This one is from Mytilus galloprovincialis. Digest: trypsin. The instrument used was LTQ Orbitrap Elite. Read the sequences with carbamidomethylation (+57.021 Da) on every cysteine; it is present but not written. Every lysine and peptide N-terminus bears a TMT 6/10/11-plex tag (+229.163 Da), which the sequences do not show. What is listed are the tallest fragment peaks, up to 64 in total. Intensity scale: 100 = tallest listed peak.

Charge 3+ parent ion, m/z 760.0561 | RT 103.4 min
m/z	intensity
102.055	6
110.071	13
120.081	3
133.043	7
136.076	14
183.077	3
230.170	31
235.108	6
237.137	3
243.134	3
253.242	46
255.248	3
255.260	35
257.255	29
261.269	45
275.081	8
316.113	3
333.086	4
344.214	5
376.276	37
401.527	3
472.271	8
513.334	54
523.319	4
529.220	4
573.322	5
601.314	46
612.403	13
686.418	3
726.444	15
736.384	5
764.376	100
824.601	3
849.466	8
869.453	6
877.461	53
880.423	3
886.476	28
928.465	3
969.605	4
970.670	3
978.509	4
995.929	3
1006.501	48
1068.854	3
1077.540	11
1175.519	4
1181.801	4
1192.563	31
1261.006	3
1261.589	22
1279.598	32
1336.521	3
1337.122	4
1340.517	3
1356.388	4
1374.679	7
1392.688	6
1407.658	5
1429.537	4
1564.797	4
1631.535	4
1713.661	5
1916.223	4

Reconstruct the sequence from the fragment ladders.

The 3+ precursor at m/z 760.0561 corresponds to a neutral mass of 2277.146 Da.

y ladder (C-terminus first), start = water + proton (19.018):
y1 376.276: +357.258 = K(+229.16)
y2 513.334: +137.058 = H
y3 612.403: +99.069 = V
y4 726.444: +114.041 = N
y5 886.476: +160.032 = C(+57.02)
The whole peptide (MH+) lies 1391.68 above the last y ion, matching an open gap

b series (read from the N-terminus; start 1.007, a proton):
b1 344.214: +343.207 = N with the terminal +229.16
b2 472.271: +128.057 = Q
b3 601.314: +129.043 = E
b4 764.376: +163.062 = Y
b5 877.461: +113.085 = L/I
b6 1006.501: +129.040 = E
b7 1077.540: +71.039 = A
b8 1192.563: +115.023 = D
b9 1279.598: +87.035 = S
b10 1392.688: +113.090 = L/I

NQEYIEADSICNVHK is the matched peptide, and its calculated mass is 2277.147 Da. The ladders do not distinguish L from I.

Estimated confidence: 99%
Peak labels:
376.276 y1 +K
513.334 y2 +H
612.403 y3 +V
726.444 y4 +N
886.476 y5 +C
344.214 b1 +N
472.271 b2 +Q
601.314 b3 +E
764.376 b4 +Y
877.461 b5 +I
1006.501 b6 +E
1077.540 b7 +A
1192.563 b8 +D
1279.598 b9 +S
1392.688 b10 +I
869.453 y5-NH3
1261.589 b9-H2O
1374.679 b10-H2O
573.322 a3
736.384 a4
849.466 a5
978.509 a6
243.134 internal IE
275.081 internal CN
316.113 internal EAD
102.055 Imm-E
110.071 Imm-H
133.043 Imm-C(cam)
136.076 Imm-Y
230.170 cleaved tag